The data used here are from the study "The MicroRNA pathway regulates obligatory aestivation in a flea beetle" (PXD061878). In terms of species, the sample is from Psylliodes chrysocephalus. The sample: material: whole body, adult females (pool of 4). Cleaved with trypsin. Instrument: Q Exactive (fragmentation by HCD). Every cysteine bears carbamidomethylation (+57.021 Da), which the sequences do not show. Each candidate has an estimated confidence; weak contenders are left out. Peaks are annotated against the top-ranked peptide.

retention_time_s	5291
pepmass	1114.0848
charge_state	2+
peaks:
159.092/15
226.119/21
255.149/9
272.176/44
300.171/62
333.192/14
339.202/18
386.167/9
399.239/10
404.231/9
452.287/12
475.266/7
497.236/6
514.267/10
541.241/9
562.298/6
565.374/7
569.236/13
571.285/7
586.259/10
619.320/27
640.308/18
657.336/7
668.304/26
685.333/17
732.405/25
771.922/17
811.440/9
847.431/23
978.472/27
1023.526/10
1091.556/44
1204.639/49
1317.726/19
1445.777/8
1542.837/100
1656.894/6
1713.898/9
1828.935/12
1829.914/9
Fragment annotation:
1542.837: y14
300.171: b2
1204.639: y11
272.176: a2
1091.556: y10
978.472: y9
619.320: y6
668.304: b6-NH3
732.405: y7
847.431: y8
226.119: int. PQ
1317.726: y12
339.202: int. PQI
685.333: b6
771.922: y14++
159.092: Imm-W
333.192: y2
1828.935: y17
452.287: int. PQII
399.239: b3
1023.526: b9
514.267: b4
404.231: y3
1713.898: y16
386.167: int. VDGN
1445.777: y13
571.285: b5
565.374: int. PQIIL
657.336: a6
475.266: y4
562.298: y5
Top candidate: WLVDGNPQIILMDIGSAAWK, 0.99
PTMs: none | Theoretical neutral mass: 2226.1507 Da | Matched intensity: 88% | Bonds covered: 17 of 19 | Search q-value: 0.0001 | Organism: Psylliodes chrysocephalus | Observed mass: 2226.155 Da